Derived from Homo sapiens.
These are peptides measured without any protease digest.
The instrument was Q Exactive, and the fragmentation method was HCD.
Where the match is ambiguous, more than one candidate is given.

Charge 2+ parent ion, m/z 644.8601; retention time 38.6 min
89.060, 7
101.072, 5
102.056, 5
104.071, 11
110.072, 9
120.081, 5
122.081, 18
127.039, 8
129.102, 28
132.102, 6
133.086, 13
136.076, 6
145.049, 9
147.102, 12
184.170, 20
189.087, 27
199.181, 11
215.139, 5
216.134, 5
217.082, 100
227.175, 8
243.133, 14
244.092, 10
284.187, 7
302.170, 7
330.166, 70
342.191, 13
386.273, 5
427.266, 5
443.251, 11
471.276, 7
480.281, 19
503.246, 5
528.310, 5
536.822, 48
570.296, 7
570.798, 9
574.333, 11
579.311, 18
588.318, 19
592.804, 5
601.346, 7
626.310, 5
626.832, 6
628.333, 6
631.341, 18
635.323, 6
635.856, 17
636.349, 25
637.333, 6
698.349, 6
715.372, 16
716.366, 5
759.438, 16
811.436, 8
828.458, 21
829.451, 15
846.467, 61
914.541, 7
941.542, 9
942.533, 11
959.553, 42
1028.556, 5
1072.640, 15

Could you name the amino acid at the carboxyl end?
Leucine or isoleucine [L/I].

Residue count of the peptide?
It has 11 residues.

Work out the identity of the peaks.
y1 = 132.102 | y4 = 503.246 | y5 = 631.341 | y6 = 759.438 | y7 = 846.467 | y8 = 959.553 | y8^2 = 480.281 | y9 = 1072.640 | y9^2 = 536.822 | y10^2 = 601.346 | b2 = 217.082 | b3 = 330.166 | b4 = 443.251 | b10^2 = 579.311 | y2-18 = 243.133 | y7-18 = 828.458 | y8-18 = 941.542 | y8-17 = 942.533 | y8-18^2 = 471.276 | y9-17^2 = 528.310 | b10-17^2 = 570.798 | a2 = 189.087 | a3 = 302.170 | precursor-18^2 = 635.856 | precursor-17^2 = 636.349 | int IL-28 = 199.181 | int SK = 216.134 | int IL = 227.175 | int NE = 244.092 | imm(Q) = 101.072 | imm(E) = 102.056

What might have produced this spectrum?
1. SEILSKKQNEL [confident]

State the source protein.
DNA repair protein RAD50 (RAD50, Q92878), residues 447 to 457.

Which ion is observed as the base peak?
What appears at m/z 217.082 is b2, namely the first 2 residues (SE), charge 1+.